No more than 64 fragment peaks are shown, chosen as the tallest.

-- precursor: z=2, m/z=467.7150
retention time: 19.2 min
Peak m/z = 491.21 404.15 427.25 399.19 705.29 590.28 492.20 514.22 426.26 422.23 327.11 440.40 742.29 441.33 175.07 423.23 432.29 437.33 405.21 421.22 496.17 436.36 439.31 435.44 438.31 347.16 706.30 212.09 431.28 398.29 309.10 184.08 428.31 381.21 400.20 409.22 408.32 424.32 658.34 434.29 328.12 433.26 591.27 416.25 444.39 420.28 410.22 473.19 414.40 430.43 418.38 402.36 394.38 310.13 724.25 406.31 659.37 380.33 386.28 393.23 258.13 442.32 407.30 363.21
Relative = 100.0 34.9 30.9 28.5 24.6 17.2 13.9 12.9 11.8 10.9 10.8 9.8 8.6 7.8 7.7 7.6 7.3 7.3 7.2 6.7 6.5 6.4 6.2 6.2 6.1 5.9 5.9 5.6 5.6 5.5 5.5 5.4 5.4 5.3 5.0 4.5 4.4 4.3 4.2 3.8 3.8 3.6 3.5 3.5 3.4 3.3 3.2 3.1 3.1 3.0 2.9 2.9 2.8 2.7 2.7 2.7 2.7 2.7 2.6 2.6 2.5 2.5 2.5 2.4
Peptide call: QTDVSGGDR
How sure: 99%
Modifications: none | Theoretical neutral mass: 933.4152 Da | Error: +0.3 ppm | Share of listed intensity explained: 57% | Cleavages seen: 6 of 8 | Precursor neutral mass: 933.415 Da
Fragment matches: y1 at 175.07, y3 at 347.16, y4 at 404.15, y5 at 491.21, y6 at 590.28, y7 at 705.29, y5-H2O at 473.19, b2-H2O at 212.09, b3-H2O at 327.11, b4-H2O at 426.26, b4-NH3 at 427.25, b5-NH3 at 514.22, b8-H2O at 742.29, y4 iso1 at 405.21, b4-NH3 iso1 at 428.31, y5 iso1 at 492.20, y6 iso1 at 591.27, y7 iso1 at 706.30

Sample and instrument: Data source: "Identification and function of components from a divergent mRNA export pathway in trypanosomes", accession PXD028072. The sample was prepared from Trypanosoma cruzi Dm28c. Digested with trypsin. Analysis was carried out on LTQ Orbitrap XL ETD. Fragment m/z values are accurate only to about 0.5.